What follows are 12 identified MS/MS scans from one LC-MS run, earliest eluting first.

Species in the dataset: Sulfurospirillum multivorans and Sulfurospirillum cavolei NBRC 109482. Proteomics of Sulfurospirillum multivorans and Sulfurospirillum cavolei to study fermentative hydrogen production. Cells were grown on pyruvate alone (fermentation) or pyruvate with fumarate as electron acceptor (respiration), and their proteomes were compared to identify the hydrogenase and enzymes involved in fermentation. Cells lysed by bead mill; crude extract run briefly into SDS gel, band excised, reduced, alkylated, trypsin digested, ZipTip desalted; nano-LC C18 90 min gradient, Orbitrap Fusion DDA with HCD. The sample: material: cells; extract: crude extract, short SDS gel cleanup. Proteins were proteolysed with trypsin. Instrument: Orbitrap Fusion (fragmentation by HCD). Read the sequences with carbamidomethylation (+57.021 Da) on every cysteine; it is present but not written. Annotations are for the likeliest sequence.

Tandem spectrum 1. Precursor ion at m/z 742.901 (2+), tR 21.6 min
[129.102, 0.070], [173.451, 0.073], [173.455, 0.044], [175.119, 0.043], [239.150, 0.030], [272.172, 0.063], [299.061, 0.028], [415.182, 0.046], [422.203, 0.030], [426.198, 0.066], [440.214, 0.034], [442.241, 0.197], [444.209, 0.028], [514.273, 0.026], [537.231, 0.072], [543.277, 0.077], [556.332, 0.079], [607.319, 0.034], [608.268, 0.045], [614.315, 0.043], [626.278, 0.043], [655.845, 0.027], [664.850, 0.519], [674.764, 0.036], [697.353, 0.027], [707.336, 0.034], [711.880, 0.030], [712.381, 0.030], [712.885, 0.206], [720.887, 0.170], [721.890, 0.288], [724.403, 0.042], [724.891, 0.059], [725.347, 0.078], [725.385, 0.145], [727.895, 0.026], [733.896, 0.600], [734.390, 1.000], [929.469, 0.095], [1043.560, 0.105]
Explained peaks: 175.119 = y1, 239.150 = b2-NH3, 272.172 = y2, 442.241 = b4, 556.332 = y4, 607.319 = b11 2+, 655.845 = b12 2+, 733.896 = precursor-H2O 2+, 734.390 = precursor-NH3 2+, 929.469 = b9, 1043.560 = y9
Sequences that fit:
  VRADISGTEQRPR (90%)
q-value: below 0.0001

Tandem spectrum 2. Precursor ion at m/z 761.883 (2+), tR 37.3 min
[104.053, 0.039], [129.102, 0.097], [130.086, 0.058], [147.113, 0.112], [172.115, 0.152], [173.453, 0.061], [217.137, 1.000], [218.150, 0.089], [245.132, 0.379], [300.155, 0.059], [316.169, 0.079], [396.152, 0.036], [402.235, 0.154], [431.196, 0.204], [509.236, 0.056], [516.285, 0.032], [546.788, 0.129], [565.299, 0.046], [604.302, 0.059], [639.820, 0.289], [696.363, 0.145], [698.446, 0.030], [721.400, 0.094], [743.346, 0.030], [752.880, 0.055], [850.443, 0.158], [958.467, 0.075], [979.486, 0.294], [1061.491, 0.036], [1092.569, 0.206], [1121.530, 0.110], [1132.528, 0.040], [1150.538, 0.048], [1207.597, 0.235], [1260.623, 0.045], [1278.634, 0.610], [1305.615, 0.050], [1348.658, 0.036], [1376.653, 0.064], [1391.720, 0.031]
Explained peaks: 104.053 = imm M, 129.102 = y1-H2O, 130.086 = y1-NH3, 147.113 = y1, 217.137 = a2, 218.150 = y2, 245.132 = b2, 300.155 = int. IAD, 316.169 = b3, 402.235 = y4, 431.196 = b4, 546.788 = y9 2+, 565.299 = y5, 604.302 = y10 2+, 639.820 = y11 2+, 696.363 = y12 2+, 721.400 = y6, 752.880 = precursor-H2O 2+, 850.443 = y7, 958.467 = b8, 979.486 = y8, 1092.569 = y9, 1121.530 = b9, 1207.597 = y10, 1260.623 = y11-H2O, 1278.634 = y11, 1305.615 = b11, 1348.658 = a12, 1376.653 = b12, 1391.720 = y12
Sequences that fit:
  MIADIEERYPSAK (99%)
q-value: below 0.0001

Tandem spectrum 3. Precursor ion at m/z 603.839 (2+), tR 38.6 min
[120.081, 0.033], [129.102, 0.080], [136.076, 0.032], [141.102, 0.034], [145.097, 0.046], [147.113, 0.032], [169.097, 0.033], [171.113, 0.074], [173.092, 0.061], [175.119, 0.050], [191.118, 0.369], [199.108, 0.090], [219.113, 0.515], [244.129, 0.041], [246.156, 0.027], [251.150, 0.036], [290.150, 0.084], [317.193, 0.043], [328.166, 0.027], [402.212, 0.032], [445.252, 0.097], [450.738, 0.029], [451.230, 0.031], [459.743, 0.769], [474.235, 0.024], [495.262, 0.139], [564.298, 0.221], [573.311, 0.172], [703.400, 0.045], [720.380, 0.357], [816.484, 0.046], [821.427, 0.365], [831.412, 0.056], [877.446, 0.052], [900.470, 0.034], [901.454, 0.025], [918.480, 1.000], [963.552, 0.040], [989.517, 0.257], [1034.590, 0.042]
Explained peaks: 120.081 = imm F, 129.102 = y1-H2O, 145.097 = a2, 147.113 = y1, 173.092 = b2, 244.129 = b3, 703.400 = y6, 816.484 = y7, 963.552 = y8, 1034.590 = y9
Sequences that fit:
  TAAFLADELKK (90%)
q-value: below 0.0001
Probably co-isolated: AFAPTFQQAAR, charge 2, m/z 604.31; its peaks: 175.119 = y1, 219.113 = b2, 246.156 = y2, 290.150 = b3, 317.193 = y3, 445.252 = y4, 573.311 = y5, 720.380 = y6, 821.427 = y7, 918.480 = y8, 989.517 = y9

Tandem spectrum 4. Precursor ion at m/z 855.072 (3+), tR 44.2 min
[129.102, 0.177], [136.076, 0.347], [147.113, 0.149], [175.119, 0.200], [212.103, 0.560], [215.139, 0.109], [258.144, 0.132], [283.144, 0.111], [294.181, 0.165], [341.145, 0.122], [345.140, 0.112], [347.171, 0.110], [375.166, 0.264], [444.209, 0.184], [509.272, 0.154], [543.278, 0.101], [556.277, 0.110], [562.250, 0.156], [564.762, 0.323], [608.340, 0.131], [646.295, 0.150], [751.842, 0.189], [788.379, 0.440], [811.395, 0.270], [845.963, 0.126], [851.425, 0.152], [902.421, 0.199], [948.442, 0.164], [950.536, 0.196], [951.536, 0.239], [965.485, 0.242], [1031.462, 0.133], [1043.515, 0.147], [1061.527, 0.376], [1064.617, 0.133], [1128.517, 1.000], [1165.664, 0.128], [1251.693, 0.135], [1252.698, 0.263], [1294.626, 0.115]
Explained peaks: 129.102 = y1-H2O, 136.076 = imm Y, 147.113 = y1, 212.103 = int. PN, 215.139 = a2, 258.144 = y2-H2O, 341.145 = int. PEN, 345.140 = int. TNE, 375.166 = int. PNY, 564.762 = y10 2+, 646.295 = y11 2+, 751.842 = y13 2+, 788.379 = y7, 902.421 = y8, 948.442 = b8, 1031.462 = y9, 1043.515 = b9-H2O, 1061.527 = b9, 1128.517 = y10
Sequences that fit:
  ELQDKGYNIPNYPENPTNEAEK (90%)
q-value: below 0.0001

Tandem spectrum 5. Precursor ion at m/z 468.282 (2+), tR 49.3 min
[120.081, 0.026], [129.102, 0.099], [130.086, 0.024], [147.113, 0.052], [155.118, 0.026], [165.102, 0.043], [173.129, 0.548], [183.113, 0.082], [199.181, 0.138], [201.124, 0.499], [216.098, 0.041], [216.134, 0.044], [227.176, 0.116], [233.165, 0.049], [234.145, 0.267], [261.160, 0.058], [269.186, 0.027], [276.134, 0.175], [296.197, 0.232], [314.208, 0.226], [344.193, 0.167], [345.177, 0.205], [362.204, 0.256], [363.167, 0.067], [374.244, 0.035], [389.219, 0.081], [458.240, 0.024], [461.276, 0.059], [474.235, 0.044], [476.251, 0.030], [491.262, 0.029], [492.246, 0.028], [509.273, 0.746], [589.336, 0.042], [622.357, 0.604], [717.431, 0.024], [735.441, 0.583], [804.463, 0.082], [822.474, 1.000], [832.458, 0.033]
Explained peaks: 120.081 = imm F, 129.102 = y1-H2O, 130.086 = y1-NH3, 147.113 = y1, 173.129 = a2, 183.113 = b2-H2O, 199.181 = int. LL-CO, 201.124 = b2, 216.098 = int. QS, 216.134 = y2-H2O, 227.176 = int. LL, 233.165 = int. LF-CO, 234.145 = y2, 261.160 = int. LF, 276.134 = int. FQ, 296.197 = b3-H2O, 314.208 = b3, 344.193 = y3-H2O, 345.177 = y3-NH3, 362.204 = y3, 363.167 = int. FQS, 374.244 = int. LLF, 389.219 = int. LFQ, 461.276 = int. SLLF, 476.251 = int. LFQS, 491.262 = y4-H2O, 492.246 = y4-NH3, 509.273 = y4, 622.357 = y5, 717.431 = y6-H2O, 735.441 = y6, 804.463 = y7-H2O, 822.474 = y7
Sequences that fit:
  ISLLFQSK (99%)
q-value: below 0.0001

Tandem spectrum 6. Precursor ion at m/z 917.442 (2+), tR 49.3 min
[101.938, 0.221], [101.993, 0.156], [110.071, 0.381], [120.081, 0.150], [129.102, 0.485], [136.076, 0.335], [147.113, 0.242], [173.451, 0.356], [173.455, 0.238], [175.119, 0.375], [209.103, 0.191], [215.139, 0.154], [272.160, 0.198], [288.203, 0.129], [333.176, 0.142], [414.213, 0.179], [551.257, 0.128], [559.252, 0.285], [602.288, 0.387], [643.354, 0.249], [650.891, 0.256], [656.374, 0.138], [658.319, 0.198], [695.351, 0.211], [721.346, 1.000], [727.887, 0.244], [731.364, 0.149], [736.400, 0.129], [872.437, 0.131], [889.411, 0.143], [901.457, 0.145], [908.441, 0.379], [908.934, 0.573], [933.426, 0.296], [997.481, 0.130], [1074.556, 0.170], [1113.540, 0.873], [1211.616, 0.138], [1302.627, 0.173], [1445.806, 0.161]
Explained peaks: 175.119 = y1, 602.288 = y9 2+, 721.346 = y5, 901.457 = b8, 908.441 = precursor-H2O 2+, 908.934 = precursor-NH3 2+, 933.426 = y7, 1113.540 = b10
Sequences that fit:
  LGSMIENRPDWCISR (90%)
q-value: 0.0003

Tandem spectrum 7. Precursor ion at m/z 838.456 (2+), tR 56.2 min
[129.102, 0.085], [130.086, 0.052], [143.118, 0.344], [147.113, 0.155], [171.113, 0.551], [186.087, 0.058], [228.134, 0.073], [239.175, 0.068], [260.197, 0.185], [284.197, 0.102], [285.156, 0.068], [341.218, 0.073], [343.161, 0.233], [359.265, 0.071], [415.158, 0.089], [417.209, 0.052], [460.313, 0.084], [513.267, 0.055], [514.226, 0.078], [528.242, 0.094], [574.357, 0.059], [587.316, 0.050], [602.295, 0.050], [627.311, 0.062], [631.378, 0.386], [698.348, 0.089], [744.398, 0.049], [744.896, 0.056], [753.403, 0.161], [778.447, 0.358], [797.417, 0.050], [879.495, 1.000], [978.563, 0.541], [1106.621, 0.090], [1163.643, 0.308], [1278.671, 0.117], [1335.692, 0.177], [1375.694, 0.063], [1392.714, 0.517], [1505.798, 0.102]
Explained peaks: 129.102 = y1-H2O, 130.086 = y1-NH3, 143.118 = a2, 147.113 = y1, 171.113 = b2, 186.087 = int. GQ, 228.134 = int. QV, 260.197 = y2, 284.197 = b3, 285.156 = int. GQV, 341.218 = b4, 343.161 = int. IGGD, 359.265 = y3, 460.313 = y4, 513.267 = b6, 574.357 = y5, 631.378 = y6, 698.348 = b8, 744.398 = y15-H2O 2+, 744.896 = y15-NH3 2+, 753.403 = y15 2+, 778.447 = y7, 797.417 = b9, 879.495 = y8, 978.563 = y9, 1106.621 = y10, 1163.643 = y11, 1278.671 = y12, 1335.692 = y13, 1375.694 = y14-NH3, 1392.714 = y14, 1505.798 = y15
Sequences that fit:
  AVIGGDGQVTFGNTVLK (99%)
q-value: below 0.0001

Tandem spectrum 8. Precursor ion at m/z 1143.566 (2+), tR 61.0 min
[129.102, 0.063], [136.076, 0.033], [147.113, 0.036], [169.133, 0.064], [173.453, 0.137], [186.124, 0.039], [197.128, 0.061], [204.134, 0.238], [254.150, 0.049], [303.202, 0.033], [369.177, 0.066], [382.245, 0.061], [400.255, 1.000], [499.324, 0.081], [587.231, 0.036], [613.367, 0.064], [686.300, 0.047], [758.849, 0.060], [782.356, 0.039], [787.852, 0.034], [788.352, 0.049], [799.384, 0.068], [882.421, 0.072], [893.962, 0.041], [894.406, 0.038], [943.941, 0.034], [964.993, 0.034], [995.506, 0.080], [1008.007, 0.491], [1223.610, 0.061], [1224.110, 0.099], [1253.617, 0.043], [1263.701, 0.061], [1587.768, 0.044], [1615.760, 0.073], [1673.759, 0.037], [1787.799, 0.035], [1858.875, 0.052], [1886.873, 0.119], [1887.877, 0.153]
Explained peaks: 129.102 = a2, 136.076 = imm Y, 147.113 = y1, 169.133 = int. PV-CO, 186.124 = y2-H2O, 197.128 = int. PV, 204.134 = y2, 254.150 = int. PVG, 303.202 = y3, 369.177 = b4, 382.245 = y4-H2O, 400.255 = y4, 499.324 = y5, 613.367 = y6, 787.852 = b13 2+, 788.352 = b13 2+ iso1, 882.421 = b8, 893.962 = y15 2+, 894.406 = b15 2+, 943.941 = b16 2+, 1008.007 = y17 2+, 1673.759 = b14, 1787.799 = b15, 1858.875 = a16, 1886.873 = b16, 1887.877 = b16 iso1
Sequences that fit:
  GVDPMPVWRDEEYVNVPVGK (99%)
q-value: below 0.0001

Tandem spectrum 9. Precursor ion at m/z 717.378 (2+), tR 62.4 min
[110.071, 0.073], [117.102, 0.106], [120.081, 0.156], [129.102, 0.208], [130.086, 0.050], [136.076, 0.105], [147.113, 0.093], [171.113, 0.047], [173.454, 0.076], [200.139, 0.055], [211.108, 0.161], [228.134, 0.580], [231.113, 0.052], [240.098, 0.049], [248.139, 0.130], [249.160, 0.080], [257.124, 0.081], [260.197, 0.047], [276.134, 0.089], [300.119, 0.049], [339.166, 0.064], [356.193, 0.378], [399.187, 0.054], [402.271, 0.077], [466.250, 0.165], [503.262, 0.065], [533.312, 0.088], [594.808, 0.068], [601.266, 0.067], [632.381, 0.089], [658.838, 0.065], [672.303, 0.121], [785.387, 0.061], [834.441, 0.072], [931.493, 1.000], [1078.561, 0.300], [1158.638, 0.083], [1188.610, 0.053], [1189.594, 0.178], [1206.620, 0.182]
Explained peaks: 120.081 = imm F, 129.102 = y1-H2O, 130.086 = y1-NH3, 147.113 = y1, 200.139 = a2, 211.108 = b2-NH3, 228.134 = b2, 248.139 = int. QF-CO, 257.124 = int. QQ, 260.197 = y2, 276.134 = int. QF, 300.119 = int. PSD, 339.166 = b3-NH3, 356.193 = b3, 399.187 = int. PSDV, 402.271 = y4, 466.250 = y9 2+, 503.262 = b4, 533.312 = y5, 594.808 = y11-H2O 2+, 601.266 = int. PSDVMA, 632.381 = y6, 658.838 = y12-H2O 2+, 834.441 = y8, 931.493 = y9, 1078.561 = y10, 1188.610 = y11-H2O, 1189.594 = y11-NH3, 1206.620 = y11
Sequences that fit:
  VQQFPSDVMAALK (99%)
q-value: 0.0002

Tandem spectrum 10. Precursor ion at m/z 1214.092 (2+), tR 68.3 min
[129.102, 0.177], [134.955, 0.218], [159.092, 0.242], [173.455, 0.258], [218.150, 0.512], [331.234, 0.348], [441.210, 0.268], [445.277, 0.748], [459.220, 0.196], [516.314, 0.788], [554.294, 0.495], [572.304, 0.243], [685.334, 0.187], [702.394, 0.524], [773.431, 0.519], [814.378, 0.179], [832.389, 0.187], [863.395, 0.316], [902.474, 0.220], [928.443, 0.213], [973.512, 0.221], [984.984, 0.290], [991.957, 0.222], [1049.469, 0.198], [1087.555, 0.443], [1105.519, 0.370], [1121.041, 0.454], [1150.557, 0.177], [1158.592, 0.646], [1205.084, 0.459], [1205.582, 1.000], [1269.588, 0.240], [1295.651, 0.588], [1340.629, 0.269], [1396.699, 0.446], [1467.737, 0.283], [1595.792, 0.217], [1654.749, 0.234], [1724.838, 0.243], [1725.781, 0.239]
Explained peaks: 129.102 = y1-H2O, 159.092 = imm W, 218.150 = y2, 331.234 = y3, 441.210 = b5-H2O, 445.277 = y4, 459.220 = b5, 516.314 = y5, 554.294 = b6-H2O, 572.304 = b6, 685.334 = b7-H2O, 702.394 = y6, 773.431 = y7, 814.378 = b8-H2O, 832.389 = b8, 863.395 = b17 2+, 902.474 = y8, 928.443 = y17 2+, 973.512 = y9, 984.984 = y18 2+, 991.957 = b19 2+, 1087.555 = y10, 1105.519 = b21 2+, 1121.041 = y21 2+, 1158.592 = y11, 1205.084 = precursor-H2O 2+, 1205.582 = precursor-NH3 2+, 1269.588 = b12, 1295.651 = y12, 1340.629 = b13, 1396.699 = y13, 1467.737 = y14, 1595.792 = y15, 1654.749 = b16, 1724.838 = y16, 1725.781 = b17
Sequences that fit:
  SVGSQLMEQATHANAEAWANIAK (99%)
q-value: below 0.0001

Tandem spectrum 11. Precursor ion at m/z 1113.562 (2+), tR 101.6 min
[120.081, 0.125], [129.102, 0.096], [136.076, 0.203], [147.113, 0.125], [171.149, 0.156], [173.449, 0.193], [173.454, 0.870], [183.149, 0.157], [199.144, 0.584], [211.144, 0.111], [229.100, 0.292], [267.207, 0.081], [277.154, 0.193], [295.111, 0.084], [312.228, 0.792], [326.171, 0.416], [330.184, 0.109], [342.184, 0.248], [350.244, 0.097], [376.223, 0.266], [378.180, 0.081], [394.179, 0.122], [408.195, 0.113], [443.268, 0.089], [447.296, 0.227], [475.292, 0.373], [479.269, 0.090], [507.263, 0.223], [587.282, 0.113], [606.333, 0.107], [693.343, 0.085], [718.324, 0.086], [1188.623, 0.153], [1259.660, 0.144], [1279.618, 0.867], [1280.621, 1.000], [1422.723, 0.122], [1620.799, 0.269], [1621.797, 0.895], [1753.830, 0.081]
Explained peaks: 120.081 = imm F, 129.102 = y1-H2O, 136.076 = imm Y, 147.113 = y1, 171.149 = a2, 199.144 = b2, 312.228 = b3, 342.184 = int. PMI, 376.223 = int. VLY, 378.180 = y3, 408.195 = int. LYM, 447.296 = a4, 475.292 = b4, 507.263 = int. VLYM, 587.282 = int. PEAAFA, 606.333 = b5, 693.343 = y6, 1279.618 = y12, 1280.621 = y12 iso1, 1620.799 = y15
Sequences that fit:
  VVLYMPMIPEAAFAMLACAK (90%)
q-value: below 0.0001

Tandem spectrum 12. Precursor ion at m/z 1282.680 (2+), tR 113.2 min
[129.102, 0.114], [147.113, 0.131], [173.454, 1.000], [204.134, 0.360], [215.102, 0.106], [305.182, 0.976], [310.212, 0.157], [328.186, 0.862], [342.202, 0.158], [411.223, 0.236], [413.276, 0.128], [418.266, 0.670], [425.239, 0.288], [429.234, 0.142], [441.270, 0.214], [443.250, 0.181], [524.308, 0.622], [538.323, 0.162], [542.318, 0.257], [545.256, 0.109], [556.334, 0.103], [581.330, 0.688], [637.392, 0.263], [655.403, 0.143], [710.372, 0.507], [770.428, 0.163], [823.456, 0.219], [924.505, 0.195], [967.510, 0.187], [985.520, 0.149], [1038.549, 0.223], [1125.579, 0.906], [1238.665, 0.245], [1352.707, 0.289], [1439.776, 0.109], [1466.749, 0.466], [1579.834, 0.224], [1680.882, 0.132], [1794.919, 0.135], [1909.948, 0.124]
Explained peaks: 129.102 = y1-H2O, 147.113 = y1, 204.134 = y2, 215.102 = b2, 305.182 = y3, 328.186 = b3, 342.202 = int. DLL, 413.276 = a4, 418.266 = y4, 441.270 = b4, 443.250 = int. DLLT, 524.308 = b5-H2O, 542.318 = b5, 581.330 = y5, 637.392 = b6-H2O, 655.403 = b6, 710.372 = y6, 770.428 = b7, 823.456 = y7, 924.505 = y8, 967.510 = b9-H2O, 985.520 = b9, 1038.549 = y9, 1125.579 = y10, 1238.665 = y11, 1352.707 = y12, 1439.776 = b13, 1466.749 = y13, 1579.834 = y14, 1680.882 = y15, 1794.919 = y16, 1909.948 = y17
Sequences that fit:
  VDLLTLDNTLNNISNTLEYLTGK (99%)
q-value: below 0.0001